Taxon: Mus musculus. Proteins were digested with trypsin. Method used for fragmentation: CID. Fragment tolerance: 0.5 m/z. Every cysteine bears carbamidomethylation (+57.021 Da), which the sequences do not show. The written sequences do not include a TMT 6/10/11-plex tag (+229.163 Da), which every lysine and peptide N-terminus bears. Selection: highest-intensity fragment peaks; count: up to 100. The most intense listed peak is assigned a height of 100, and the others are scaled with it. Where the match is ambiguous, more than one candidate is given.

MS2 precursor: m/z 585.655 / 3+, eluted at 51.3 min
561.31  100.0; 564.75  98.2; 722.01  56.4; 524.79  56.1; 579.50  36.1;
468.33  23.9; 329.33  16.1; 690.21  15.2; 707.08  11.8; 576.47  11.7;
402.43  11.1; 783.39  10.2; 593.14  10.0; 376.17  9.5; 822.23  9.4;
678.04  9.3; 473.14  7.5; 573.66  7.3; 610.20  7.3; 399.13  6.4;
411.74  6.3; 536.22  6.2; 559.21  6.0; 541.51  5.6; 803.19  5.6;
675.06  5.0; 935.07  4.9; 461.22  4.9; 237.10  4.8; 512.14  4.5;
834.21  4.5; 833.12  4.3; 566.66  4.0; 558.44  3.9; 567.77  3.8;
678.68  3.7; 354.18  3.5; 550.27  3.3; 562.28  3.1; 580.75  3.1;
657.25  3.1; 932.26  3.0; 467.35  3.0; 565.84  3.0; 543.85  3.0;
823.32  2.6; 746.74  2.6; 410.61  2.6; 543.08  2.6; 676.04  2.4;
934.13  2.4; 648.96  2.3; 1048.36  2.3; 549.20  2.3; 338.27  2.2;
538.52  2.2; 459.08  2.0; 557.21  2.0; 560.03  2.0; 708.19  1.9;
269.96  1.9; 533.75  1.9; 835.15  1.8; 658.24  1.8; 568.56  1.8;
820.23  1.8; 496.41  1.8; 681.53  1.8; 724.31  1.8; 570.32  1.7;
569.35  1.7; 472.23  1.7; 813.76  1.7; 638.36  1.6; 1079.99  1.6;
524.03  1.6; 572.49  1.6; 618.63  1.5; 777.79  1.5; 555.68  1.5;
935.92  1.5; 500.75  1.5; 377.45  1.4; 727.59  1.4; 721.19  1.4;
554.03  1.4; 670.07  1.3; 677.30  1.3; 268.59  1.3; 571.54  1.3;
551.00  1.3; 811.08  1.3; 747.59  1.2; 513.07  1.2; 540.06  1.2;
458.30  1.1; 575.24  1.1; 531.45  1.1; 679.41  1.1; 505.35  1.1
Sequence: YPSSSALINGCK 99%
Formula: C71[13C]8H129N17[15N]2O23S; Matched intensity: 32%; Bonds covered: 6 of 11; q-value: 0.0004; Protein's organism: Mus musculus; Observed mass: 1753.943 Da
Annotation: 376.17 (y1), 536.22 (y2), 593.14 (y3), 707.08 (y4), 410.61 (y5 2+), 467.35 (y6 2+), 822.23 (b6), 411.74 (b6 2+), 468.33 (b7 2+), 1048.36 (b8), 524.79 (b8 2+), 610.20 (b10 2+), 559.21 (b3-H2O), 402.43 (b6-H2O 2+), 549.20 (a3), 690.21 (b11 2+ or y4-NH3), 579.50 (p-H2O 3+), 560.03 (b3-H2O M+1), 708.19 (y4 M+1), 823.32 (b6 M+1)